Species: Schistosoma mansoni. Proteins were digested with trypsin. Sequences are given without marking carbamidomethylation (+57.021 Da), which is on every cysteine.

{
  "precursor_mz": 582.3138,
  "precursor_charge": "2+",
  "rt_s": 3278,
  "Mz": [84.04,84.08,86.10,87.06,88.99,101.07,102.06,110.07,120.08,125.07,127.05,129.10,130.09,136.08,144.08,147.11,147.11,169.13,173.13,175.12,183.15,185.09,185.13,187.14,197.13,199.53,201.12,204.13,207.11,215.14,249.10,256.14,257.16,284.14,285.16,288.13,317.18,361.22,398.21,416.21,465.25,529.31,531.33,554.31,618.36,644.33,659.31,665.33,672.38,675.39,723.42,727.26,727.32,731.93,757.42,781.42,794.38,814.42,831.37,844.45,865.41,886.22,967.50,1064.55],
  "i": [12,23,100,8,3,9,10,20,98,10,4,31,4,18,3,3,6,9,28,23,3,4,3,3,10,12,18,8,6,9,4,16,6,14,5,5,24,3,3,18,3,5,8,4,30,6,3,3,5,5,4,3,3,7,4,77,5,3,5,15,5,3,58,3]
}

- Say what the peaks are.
  175.12 (y(1)), 361.22 (y(3)), 531.33 (y(5)), 618.36 (y(6)), 781.42 (y(7)), 967.50 (y(8)), 1064.55 (y(9)), 197.13 (b(2)), 257.16 (y(2)-NH3), 169.13 (a(2)), 173.13 (int(LS-CO)), 201.12 (int(LS)), 256.14 (int(PW-CO)), 284.14 (int(PW)), 86.10 (L/I immonium), 136.08 (Y immonium)

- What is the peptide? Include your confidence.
  VPWYSGLSVR (prob. 99%)
Looks chimeric with: DGFSLDSGPLR (2+), giving 529.31 (y(5)), 644.33 (y(6)), 757.42 (y(7)), 844.45 (y(8))